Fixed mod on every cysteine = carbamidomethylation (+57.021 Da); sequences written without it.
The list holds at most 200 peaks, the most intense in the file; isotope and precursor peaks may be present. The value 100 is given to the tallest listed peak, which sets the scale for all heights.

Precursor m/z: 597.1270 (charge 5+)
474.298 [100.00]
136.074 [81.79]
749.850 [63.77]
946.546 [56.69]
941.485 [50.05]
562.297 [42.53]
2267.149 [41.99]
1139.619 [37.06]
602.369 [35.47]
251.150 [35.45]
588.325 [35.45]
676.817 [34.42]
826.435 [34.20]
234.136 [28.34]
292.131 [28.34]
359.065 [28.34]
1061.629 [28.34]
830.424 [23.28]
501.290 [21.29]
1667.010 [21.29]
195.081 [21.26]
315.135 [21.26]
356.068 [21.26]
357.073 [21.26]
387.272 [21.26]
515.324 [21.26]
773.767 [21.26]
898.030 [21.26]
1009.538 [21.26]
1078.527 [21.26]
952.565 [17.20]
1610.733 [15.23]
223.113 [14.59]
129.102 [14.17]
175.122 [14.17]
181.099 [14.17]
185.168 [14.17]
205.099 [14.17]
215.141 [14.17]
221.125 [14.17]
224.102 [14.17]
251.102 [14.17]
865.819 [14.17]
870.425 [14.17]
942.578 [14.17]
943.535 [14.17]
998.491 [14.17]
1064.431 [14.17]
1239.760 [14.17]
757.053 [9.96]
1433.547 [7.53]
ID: LHHLYEAGEHQALSRPVTLNLQSVLR
Est. probability: 90%
Other possibilities: none in contention
PTMs: none | Chemical formula: C132H213N41O38 | Calculated mass: 2980.5995 Da | Precursor mass error: -0.3 ppm | Observed mass: 2980.599 Da | Residues the ladder does not order: L1-H2, H3-L4, Y5-H10, A12-R15, P16-T18, L19-N20, V24-L25
Identified fragments: {"474.298": "y4", "136.074": "imm(Y)", "2267.149": "b20", "602.369": "y5", "251.150": "b2", "501.290": "b4", "1667.010": "y15", "387.272": "y3", "898.030": "y16(2+)", "175.122": "y1", "942.578": "y8", "1239.760": "y11"}

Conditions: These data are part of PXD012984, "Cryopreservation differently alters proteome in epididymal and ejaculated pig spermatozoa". The sample was taken from Sus scrofa domesticus. Experimental condition: material: spermatozoa. Digestion enzyme: trypsin. Data were collected on TripleTOF 5600.